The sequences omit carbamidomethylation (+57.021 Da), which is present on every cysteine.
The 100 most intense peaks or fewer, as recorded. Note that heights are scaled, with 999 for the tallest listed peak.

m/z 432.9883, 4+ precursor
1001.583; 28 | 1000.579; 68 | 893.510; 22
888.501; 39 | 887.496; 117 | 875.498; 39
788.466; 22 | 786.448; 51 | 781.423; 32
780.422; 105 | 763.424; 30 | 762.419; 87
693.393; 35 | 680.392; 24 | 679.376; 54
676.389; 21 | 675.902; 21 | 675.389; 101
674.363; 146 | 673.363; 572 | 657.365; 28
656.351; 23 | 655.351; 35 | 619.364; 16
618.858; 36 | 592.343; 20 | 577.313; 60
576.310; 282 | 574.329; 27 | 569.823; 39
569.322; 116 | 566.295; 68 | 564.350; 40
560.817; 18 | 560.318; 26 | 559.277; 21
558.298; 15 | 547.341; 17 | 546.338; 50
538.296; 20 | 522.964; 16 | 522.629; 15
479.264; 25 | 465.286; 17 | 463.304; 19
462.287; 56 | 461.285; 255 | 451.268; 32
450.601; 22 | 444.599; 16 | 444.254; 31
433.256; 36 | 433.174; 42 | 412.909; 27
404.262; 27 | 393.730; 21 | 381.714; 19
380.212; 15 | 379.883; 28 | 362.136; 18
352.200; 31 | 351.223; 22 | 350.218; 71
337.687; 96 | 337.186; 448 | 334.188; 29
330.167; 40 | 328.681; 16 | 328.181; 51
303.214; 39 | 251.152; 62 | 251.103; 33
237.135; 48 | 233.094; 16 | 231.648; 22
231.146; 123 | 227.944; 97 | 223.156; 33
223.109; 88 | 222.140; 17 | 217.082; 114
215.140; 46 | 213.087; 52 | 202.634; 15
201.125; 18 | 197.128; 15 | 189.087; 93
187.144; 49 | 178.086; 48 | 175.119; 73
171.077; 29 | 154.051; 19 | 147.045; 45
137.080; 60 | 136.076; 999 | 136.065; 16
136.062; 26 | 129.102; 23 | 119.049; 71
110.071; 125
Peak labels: y1+ 175.119, y2+ 303.214, y3+ 404.262, y3++ 202.634, y4+ 461.285, y4++ 231.146, y5+ 576.310, y6+ 673.363, y6++ 337.186, y7+ 786.448, y7++ 393.730, y8+ 887.496, y8++ 444.254, y9+ 1000.579, y10++ 569.322, y10+++ 379.883, y11++ 618.858, y11+++ 412.909, y12+++ 450.601, y14+++ 522.629, b2+ 251.103, y4-H2O++ 222.140, y5-H2O+ 558.298, y6-H2O+ 655.351, y6-H2O++ 328.181, y10-H2O++ 560.318, b2-H2O+ 233.094, b3-H2O+ 362.136, a2+ 223.109, int(LT-CO) 187.144, int(SE-CO) 189.087, int(LT-H2O) 197.128, int(PD) 213.087, int(LT) 215.140, int(SE) 217.082, int(HL-CO) 223.156, int(VH) 237.135, int(HL) 251.152, int(SEI) 330.167, int(HLT-H2O) 334.188, int(IVH) 350.218, int(HLT) 352.200, int(VHLT) 451.268, int(IVHL) 463.304, int(HLTL) 465.286, int(EIVH) 479.264, H immonium 110.071, Y immonium 136.076, Y immonium 13C 137.080, y4++ 13C 231.648, y6-H2O++ 13C 328.681, y6++ 13C 337.687, int(IVH) 13C 351.223, y4+ 13C 462.287, y14+++ 13C 522.964, y10-H2O++ 13C 560.817, y10++ 13C 569.823, y5+ 13C 577.313, y11++ 13C 619.364, y6-H2O+ 13C 656.351, y6+ 13C 674.363, y8+ 13C 888.501, y9+ 13C 1001.583
Interpretation: YSEIVHLTLPDGTKR
Confidence: 0.99
Molecular formula: C77H125N21O24; Calculated mass: 1727.9206 Da; Mass error: +2.0 ppm; Bonds covered: 14 of 14; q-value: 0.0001; Measured neutral mass: 1727.924 Da; Order taken from the database: none

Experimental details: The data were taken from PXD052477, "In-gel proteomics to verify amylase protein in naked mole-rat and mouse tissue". The study's record names Mus musculus and Heterocephalus glaber. Recorded for this sample: extract: in-gel tryptic digest. Cleaved with trypsin. Mass spectrometer Orbitrap Exploris 480, fragmentation HCD.